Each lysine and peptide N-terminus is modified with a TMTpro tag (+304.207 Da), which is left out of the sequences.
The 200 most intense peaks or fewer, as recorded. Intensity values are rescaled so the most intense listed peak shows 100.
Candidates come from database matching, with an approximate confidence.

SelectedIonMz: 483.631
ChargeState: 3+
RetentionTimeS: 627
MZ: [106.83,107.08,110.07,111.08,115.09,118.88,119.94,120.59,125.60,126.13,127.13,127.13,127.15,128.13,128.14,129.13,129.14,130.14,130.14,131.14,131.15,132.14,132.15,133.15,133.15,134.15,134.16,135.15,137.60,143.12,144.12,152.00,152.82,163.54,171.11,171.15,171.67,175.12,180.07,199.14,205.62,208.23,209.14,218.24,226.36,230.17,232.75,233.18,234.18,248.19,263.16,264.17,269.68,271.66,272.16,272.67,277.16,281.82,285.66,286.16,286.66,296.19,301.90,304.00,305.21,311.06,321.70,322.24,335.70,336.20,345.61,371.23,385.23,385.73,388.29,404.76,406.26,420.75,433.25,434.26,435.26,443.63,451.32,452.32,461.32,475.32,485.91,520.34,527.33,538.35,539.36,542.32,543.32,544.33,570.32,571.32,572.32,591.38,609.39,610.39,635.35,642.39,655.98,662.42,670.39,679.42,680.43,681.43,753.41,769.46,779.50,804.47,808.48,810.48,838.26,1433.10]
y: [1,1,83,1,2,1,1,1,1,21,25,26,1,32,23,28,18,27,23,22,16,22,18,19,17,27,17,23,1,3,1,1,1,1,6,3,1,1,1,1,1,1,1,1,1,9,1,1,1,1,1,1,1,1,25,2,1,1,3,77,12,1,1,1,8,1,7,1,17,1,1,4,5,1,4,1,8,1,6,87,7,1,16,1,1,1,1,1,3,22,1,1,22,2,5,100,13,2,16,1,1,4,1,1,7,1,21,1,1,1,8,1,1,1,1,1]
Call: EHVVAASK, 0.99
Mods: only the fixed ones
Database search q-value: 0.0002
Source protein: Eukaryotic translation initiation factor 3 subunit C (Eif3c, Q8R1B4)
Residues: 733-740
Taxon: Mus musculus
Order taken from the database: none
Identified fragments: 110.07 (immonium H); 111.08 (immonium H isotope); 126.13 (tag reporter); 127.13 (tag reporter); 127.13 (tag reporter); 128.13 (tag reporter); 128.14 (tag reporter); 129.13 (tag reporter); 129.14 (tag reporter); 130.14 (tag reporter); 130.14 (tag reporter); 131.14 (tag reporter); 131.15 (tag reporter); 132.14 (tag reporter); 132.15 (tag reporter); 133.15 (tag reporter); 133.15 (tag reporter); 134.15 (tag reporter); 134.16 (tag reporter); 135.15 (tag reporter); 143.12 (int(VA-CO)); 144.12 (int(VA-CO) isotope); 171.11 (int(VA)); 171.15 (int(VV-CO)); 199.14 (int(VV)); 269.68 (y2^2+); 277.16 (b2-H2O^2+); 286.16 (b2^2+); 286.66 (b2^2+ isotope); 296.19 (y3-H2O^2+); 305.21 (whole tag); 335.70 (b3^2+); 336.20 (b3^2+ isotope); 385.23 (b4^2+); 385.73 (b4^2+ isotope); 406.26 (a1); 420.75 (b5^2+); 434.26 (b1); 435.26 (b1 isotope); 451.32 (y1); 452.32 (y1 isotope); 520.34 (y2-H2O); 538.35 (y2); 539.36 (y2 isotope); 543.32 (a2); 544.33 (a2 isotope); 571.32 (b2); 572.32 (b2 isotope); 591.38 (y3-H2O); 609.39 (y3); 610.39 (y3 isotope); 642.39 (a3); 662.42 (y4-H2O); 670.39 (b3); 680.43 (y4); 681.43 (y4 isotope); 769.46 (b4); 779.50 (y5)

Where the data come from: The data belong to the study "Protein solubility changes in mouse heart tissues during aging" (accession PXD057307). The analysed material came from Mus musculus. Digested with trypsin. Measured on Q Exactive HF (HCD).